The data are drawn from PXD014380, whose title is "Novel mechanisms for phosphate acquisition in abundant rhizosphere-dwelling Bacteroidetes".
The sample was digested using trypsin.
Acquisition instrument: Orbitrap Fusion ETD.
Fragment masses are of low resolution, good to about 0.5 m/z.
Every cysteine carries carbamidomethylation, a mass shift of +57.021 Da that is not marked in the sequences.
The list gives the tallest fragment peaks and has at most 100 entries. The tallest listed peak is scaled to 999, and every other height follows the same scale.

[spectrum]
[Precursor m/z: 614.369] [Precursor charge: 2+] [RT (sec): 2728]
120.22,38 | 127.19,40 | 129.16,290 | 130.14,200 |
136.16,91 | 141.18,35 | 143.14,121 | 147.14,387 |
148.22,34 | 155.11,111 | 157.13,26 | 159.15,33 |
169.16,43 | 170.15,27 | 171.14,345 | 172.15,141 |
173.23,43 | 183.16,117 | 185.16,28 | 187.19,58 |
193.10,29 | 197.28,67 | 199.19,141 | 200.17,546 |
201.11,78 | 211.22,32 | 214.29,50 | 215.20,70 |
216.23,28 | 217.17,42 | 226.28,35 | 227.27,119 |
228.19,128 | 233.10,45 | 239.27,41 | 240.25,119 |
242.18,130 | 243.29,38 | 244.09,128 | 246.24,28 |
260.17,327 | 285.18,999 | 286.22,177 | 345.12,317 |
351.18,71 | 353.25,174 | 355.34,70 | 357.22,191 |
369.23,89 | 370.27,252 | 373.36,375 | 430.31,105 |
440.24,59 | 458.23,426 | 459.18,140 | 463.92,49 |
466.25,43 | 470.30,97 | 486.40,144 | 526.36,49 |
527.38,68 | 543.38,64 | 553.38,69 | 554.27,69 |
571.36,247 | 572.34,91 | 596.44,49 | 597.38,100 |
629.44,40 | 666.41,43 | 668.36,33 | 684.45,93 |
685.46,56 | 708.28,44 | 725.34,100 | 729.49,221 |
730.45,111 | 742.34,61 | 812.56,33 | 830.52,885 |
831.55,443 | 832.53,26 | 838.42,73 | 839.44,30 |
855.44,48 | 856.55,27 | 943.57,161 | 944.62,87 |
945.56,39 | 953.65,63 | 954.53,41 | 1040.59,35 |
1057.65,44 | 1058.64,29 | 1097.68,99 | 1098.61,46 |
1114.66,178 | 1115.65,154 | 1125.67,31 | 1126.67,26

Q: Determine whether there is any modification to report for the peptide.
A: No, nothing to report.

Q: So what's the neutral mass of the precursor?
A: (m/z − 1.00728) × 2 = 1226.723 Da.

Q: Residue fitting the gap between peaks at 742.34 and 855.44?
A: A gap of 113.10 fits leucine or isoleucine (L/I), residue mass 113.08.

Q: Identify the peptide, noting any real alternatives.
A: NIGSEALGLLIK
Assignment confidence: confident, 99%

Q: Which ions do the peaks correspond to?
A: 147.14 = y1; 260.17 = y2; 373.36 = y3; 486.40 = y4; 543.38 = y5; 943.57 = y9; 228.19 = b2; 285.18 = b3; 572.34 = b6; 742.34 = b8; 855.44 = b9; 129.16 = y1-H2O; 242.18 = y2-H2O; 526.36 = y5-NH3; 211.22 = b2-NH3; 668.36 = b7-NH3; 725.34 = b8-NH3; 838.42 = b9-NH3; 200.17 = a2; 839.44 = b9-NH3 isotope; 944.62 = y9 isotope